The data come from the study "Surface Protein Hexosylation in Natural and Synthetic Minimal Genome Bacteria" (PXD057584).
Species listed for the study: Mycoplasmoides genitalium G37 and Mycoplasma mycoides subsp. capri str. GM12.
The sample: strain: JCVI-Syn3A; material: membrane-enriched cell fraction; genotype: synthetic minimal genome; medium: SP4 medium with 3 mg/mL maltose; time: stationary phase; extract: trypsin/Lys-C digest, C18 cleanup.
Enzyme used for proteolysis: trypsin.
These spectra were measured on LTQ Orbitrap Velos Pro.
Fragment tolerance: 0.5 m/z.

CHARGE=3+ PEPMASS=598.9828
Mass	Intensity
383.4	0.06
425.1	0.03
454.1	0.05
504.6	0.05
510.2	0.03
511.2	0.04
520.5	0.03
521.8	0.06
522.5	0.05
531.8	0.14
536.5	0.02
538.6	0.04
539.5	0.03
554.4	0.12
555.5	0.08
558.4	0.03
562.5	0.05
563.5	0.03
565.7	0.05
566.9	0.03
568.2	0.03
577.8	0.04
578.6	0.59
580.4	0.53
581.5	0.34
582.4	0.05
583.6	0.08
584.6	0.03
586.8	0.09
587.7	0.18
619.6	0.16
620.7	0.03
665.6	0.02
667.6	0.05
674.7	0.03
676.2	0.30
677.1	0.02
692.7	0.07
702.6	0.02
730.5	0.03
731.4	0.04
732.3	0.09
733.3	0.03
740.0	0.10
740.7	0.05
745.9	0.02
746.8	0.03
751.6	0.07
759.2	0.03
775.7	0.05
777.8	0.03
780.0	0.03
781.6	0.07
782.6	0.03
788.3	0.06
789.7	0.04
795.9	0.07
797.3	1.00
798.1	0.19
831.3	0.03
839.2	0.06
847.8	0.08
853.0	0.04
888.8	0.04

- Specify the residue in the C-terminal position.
  Arginine [R].

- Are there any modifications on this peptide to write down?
  Modifications to report: none.

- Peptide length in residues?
  15 amino acid residues.

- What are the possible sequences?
  #1 TTNQIDDIINEIHLR | very strong, 99%

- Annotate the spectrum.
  {"y13^2": 797.3, "y11^2": 676.2, "y10^2": 619.6, "y13^3": 531.8, "y12^2": 740.0, "y14^2": 847.8, "b7": 788.3, "b5": 558.4}

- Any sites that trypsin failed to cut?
  The peptide contains none.

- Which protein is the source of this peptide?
  UvrABC system protein B (uvrB, Q6MS38, Mycoplasma mycoides), residues 437 to 451.